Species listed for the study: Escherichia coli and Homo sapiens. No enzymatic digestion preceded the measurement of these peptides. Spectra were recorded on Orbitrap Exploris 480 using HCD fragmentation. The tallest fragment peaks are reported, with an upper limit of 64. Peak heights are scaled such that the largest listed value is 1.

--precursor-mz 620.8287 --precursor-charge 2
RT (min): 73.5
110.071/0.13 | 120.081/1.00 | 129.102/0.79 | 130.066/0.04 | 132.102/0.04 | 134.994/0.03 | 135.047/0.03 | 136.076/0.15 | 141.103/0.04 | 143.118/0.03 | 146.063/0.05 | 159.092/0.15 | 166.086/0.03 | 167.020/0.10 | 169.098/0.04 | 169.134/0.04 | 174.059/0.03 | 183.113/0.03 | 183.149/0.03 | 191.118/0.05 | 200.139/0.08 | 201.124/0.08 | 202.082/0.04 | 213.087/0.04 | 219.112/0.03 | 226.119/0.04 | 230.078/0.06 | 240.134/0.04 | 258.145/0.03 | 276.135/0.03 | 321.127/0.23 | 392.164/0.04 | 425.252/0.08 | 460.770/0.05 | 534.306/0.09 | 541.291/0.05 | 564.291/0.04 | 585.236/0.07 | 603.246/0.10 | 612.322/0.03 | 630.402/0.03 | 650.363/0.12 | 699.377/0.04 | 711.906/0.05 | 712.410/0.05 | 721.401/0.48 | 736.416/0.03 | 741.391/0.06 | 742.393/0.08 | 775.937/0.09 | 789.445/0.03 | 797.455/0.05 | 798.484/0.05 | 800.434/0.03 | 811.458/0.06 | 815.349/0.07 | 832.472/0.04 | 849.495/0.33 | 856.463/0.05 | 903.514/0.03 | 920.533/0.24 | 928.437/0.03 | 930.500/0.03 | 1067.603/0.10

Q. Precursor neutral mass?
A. 1239.643 Da, the result of (m/z minus 1.00728) times 2.

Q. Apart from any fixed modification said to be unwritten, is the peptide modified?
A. Yes. Modification entry: acetylation on the N-terminus.

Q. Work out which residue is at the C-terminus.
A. Leucine or isoleucine, symbol L/I.

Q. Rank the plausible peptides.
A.
* (ac)-MFAKATRNFL (confident)

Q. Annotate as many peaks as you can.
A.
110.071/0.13 [?] | 120.081/1.00 [imm(F)] | 129.102/0.79 [?] | 130.066/0.04 [?] | 132.102/0.04 [y1] | 134.994/0.03 [?] | 135.047/0.03 [?] | 136.076/0.15 [?] | 141.103/0.04 [?] | 143.118/0.03 [?] | 146.063/0.05 [a1] | 159.092/0.15 [?] | 166.086/0.03 [?] | 167.020/0.10 [?] | 169.098/0.04 [?] | 169.134/0.04 [?] | 174.059/0.03 [b1] | 183.113/0.03 [?] | 183.149/0.03 [?] | 191.118/0.05 [int. FA-CO] | 200.139/0.08 [int. AK] | 201.124/0.08 [?] | 202.082/0.04 [?] | 213.087/0.04 [?] | 219.112/0.03 [int. FA] | 226.119/0.04 [?] | 230.078/0.06 [?] | 240.134/0.04 [?] | 258.145/0.03 [?] | 276.135/0.03 [?] | 321.127/0.23 [b2] | 392.164/0.04 [b3] | 425.252/0.08 [y7++] | 460.770/0.05 [y8++] | 534.306/0.09 [y9++] | 541.291/0.05 [?] | 564.291/0.04 [?] | 585.236/0.07 [?] | 603.246/0.10 [?] | 612.322/0.03 [prec-NH3++] | 630.402/0.03 [?] | 650.363/0.12 [y5] | 699.377/0.04 [?] | 711.906/0.05 [?] | 712.410/0.05 [?] | 721.401/0.48 [y6] | 736.416/0.03 [?] | 741.391/0.06 [?] | 742.393/0.08 [?] | 775.937/0.09 [?] | 789.445/0.03 [?] | 797.455/0.05 [?] | 798.484/0.05 [?] | 800.434/0.03 [?] | 811.458/0.06 [?] | 815.349/0.07 [?] | 832.472/0.04 [y7-NH3] | 849.495/0.33 [y7] | 856.463/0.05 [?] | 903.514/0.03 [y8-NH3] | 920.533/0.24 [y8] | 928.437/0.03 [?] | 930.500/0.03 [?] | 1067.603/0.10 [y9]

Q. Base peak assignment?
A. What appears at m/z 120.081 is imm(F), namely the immonium ion of phenylalanine.

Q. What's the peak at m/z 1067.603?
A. What appears at m/z 1067.603 is y9, namely the last 9 residues (FAKATRNFL), charge 1+.

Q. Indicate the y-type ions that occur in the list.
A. y1, y5, y6, y7, y8 and y9.